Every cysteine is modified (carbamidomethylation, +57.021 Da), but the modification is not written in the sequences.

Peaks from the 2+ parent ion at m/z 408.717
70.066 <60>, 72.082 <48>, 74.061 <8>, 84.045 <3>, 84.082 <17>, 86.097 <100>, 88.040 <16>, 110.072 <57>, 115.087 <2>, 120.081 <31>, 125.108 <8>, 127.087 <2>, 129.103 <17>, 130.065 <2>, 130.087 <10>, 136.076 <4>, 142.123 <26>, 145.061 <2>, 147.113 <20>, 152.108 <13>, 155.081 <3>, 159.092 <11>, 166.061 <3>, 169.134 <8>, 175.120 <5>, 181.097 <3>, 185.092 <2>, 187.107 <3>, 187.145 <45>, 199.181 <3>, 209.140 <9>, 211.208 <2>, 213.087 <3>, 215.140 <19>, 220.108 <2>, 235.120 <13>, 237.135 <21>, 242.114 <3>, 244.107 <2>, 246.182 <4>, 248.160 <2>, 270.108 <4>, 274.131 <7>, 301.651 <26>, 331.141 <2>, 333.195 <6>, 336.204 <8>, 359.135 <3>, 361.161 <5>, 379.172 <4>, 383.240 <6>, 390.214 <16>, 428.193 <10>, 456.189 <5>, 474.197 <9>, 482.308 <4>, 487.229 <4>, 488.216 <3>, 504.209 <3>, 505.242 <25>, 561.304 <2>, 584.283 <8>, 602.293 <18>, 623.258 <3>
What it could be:
1) LTPN[+0.9840]GWK, firm
Modified residues: deamidation on N4; Theoretical neutral mass: 815.4178 Da; Intensity explained: 54%; Backbone bonds with an ion: 5 of 6; Measured neutral mass: 815.419 Da
Annotation:
y1 +K	147.113
y2 +W	333.195
y3 +G	390.214
y4 +N[+0.9840]	505.242
y5 +P	602.293
y5^2+	301.651
b2 +LT	215.140
y1-18	129.103
y1-17	130.087
y4-18	487.229
y4-17	488.216
a2	187.145
PN[+0.9840]-28 internal	185.092
PN[+0.9840] internal	213.087
GW internal	244.107
PN[+0.9840]G internal	270.108
N[+0.9840]GW internal	359.135
PN[+0.9840]GW internal	456.189
Imm-P	70.066
Imm-T	74.061
Imm-K-17	84.082
Imm-L/I	86.097
Imm-W	159.092

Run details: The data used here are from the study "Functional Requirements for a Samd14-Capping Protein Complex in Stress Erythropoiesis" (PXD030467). Sample conditions: organism: Mus musculus; material: G1E-ΔEnh cells, anti-HA pulldown. Spectrometer: Q Exactive.